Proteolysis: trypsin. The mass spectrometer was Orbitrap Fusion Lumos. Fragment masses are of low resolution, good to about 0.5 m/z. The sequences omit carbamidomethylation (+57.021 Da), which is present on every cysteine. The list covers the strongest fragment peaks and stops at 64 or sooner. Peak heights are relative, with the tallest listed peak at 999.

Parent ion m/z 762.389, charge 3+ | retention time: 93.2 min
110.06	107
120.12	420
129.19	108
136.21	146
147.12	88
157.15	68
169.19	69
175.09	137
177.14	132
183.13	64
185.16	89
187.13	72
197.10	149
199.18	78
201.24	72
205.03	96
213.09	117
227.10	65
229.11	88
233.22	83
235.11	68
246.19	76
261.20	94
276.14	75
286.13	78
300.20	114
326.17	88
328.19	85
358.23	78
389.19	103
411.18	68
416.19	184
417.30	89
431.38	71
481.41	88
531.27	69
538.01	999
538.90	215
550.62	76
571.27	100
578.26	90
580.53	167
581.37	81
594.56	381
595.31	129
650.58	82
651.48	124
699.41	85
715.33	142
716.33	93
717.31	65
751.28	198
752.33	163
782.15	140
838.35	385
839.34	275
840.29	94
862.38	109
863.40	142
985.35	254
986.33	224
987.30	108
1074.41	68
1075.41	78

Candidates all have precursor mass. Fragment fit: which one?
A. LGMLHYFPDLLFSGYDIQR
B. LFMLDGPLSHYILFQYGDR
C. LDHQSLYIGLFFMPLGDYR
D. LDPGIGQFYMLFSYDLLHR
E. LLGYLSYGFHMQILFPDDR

Choice A, LGMLHYFPDLLFSGYDIQR.

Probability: 99%
Peak assignments:
175.09	y1 +R
416.19	y3 +IQ
531.27	y4 +D
751.28	y6 +GY
838.35	y7 +S
985.35	y8 +F
715.33	b6
358.23	b6²⁺
862.38	b7 +F
1074.41	b9 +PD
538.01	b9²⁺
594.56	b10²⁺ +L
157.15	y1-H2O
286.13	y2-NH3
110.06	imm H
120.12	imm F